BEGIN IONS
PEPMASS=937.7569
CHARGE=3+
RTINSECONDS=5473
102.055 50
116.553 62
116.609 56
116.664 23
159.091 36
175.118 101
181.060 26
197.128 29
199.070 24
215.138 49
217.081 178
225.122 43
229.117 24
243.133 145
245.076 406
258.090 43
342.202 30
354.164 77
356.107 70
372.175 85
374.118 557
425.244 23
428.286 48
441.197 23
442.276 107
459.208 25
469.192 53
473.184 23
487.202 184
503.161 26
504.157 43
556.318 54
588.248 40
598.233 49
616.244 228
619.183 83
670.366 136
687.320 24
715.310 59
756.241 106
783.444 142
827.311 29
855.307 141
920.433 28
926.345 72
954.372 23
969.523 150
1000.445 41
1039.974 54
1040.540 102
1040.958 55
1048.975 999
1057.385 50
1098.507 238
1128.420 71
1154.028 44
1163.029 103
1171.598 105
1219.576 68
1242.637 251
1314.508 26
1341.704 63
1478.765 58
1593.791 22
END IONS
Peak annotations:
175.12  y1 +R
442.28  y4 +PAV
556.32  y5 +N
670.37  y6 +N
783.44  y7 +L
969.52  y8 +W
1171.60  y10 +MA
1242.64  y11 +A
1341.70  y12 +V
1478.77  y13 +H
1593.79  y14 +D
920.43  y16²⁺ +MD
1000.45  y17²⁺ +C(cam)
1048.98  y18²⁺ +P
1098.51  y19²⁺ +V
1163.03  y20²⁺ +E
1219.58  y21²⁺ +L
245.08  b2 +DE
374.12  b3 +E
487.20  b4 +L
616.24  b5 +E
715.31  b6 +V
1039.97  y18-H2O²⁺
1154.03  y20-H2O²⁺
356.11  b3-H2O
469.19  b4-H2O
598.23  b5-H2O
217.08  a2
459.21  a4
588.25  a5
687.32  a6
197.13  internal-VP
215.14  internal-EL-CO
225.12  internal-EL-H2O
229.12  internal-EV
243.13  internal-EL
258.09  internal-PC(cam)
342.20  internal-LEV
354.16  internal-EEL-H2O
372.18  internal-EEL
504.16  internal-PC(cam)MD
619.18  internal-PC(cam)MDD
756.24  internal-PC(cam)MDDH
102.06  E immonium
159.09  W immonium
Best match: DEELEVPC(cam)MDDHVAMAWLNNPAVR
How sure: 0.99
Calculated monoisotopic mass: 2810.2462 Da; Mass error: +0.9 ppm; Explained intensity: 86%; Bond coverage: 18 of 23; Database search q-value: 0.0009; Termini: one end was not made by the enzyme; Residues whose order the peaks leave open: D1-E2, M9-D10, M15-A16, P21-V23

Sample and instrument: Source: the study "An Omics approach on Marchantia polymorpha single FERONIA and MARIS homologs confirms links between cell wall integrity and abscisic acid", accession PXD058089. The sample material stems from Marchantia polymorpha. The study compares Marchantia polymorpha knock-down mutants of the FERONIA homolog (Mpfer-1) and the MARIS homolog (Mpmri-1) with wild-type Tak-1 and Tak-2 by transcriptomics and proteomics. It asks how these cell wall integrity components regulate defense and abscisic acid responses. Experimental condition: run type: fraction series; material: thallus with rhizoids; pooled conditions: Tak-1, Tak-2, Mpfer-1, Mpmri-1; extract: strong cation exchange fractionation; fraction: SCX fraction 7. Digestion: trypsin. Instrument and fragmentation method: Q Exactive Plus, HCD.